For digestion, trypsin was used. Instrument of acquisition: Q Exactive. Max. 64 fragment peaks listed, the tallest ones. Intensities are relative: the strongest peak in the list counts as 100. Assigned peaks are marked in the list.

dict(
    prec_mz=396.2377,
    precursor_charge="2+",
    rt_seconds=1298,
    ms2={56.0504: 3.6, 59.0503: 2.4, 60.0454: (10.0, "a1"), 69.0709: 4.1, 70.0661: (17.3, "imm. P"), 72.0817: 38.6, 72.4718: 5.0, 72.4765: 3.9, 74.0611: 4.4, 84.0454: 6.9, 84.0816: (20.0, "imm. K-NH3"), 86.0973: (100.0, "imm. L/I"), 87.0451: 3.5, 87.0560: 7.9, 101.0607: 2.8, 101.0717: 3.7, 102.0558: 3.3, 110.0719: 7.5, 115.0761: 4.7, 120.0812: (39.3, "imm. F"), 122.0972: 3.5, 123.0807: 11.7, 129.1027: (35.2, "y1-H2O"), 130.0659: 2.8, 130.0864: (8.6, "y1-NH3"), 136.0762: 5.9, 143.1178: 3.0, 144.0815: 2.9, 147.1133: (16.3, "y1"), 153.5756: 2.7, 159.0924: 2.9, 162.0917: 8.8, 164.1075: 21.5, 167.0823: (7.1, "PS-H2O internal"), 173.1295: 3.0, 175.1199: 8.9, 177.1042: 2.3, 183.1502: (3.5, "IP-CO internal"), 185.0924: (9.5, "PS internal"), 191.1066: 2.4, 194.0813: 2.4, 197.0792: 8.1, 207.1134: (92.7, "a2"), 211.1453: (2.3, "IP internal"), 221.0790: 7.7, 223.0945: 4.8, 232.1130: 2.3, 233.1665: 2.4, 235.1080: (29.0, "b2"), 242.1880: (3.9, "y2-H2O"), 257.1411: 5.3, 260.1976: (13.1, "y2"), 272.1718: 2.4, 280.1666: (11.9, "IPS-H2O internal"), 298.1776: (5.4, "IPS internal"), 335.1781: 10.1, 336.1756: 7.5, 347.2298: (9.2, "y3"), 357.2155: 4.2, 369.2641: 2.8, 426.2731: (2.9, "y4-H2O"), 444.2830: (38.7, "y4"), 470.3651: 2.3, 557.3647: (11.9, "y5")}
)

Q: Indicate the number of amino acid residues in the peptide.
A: A total of 7 residues.

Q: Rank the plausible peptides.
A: SFIPSLK (0.99)